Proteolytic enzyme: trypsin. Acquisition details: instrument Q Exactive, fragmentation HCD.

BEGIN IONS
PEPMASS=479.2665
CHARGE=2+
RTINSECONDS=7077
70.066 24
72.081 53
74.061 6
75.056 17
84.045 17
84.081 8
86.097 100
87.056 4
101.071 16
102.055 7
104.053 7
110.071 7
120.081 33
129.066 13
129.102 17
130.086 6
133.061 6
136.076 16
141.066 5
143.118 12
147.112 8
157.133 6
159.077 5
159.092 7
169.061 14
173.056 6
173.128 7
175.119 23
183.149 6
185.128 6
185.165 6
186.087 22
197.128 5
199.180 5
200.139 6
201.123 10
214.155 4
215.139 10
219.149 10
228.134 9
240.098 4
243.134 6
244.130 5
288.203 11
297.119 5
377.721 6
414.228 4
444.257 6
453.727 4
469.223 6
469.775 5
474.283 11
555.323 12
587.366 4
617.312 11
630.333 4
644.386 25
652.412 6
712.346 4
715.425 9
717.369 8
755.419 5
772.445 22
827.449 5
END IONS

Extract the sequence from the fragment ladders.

In neutral form, the 2+ precursor at m/z 479.2665 has a mass of 956.518 Da.

Beginning at water plus a proton (19.018), read the y ions from the C-terminus:
y1 175.119: +156.101 = R
y2 288.203: +113.084 = L/I
y3 474.283: +186.080 = W
y4 587.366: +113.083 = L/I
y5 644.386: +57.020 = G
y6 772.445: +128.059 = Q
MH+ minus the last y ion: 185.08 = perhaps A + N, or G + Q (order unknown)

So far the sequence reads {185.08}QGLWLR, with masses in place of the unread parts. L stands for leucine or isoleucine, which have the same mass.

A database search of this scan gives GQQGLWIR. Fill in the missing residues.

185.08: GQ, 185.080 by calculation
The peptide's calculated mass is 956.519 Da.

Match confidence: very strong
What each peak is:
86.097  immonium L/I
644.386  y5
175.119  y1
186.087  b2
772.445  y6
84.045  immonium Q-NH3
101.071  immonium Q
169.061  b2-NH3
288.203  y2
474.283  y3
159.092  immonium W
755.419  y6-NH3
297.119  b3-NH3
587.366  y4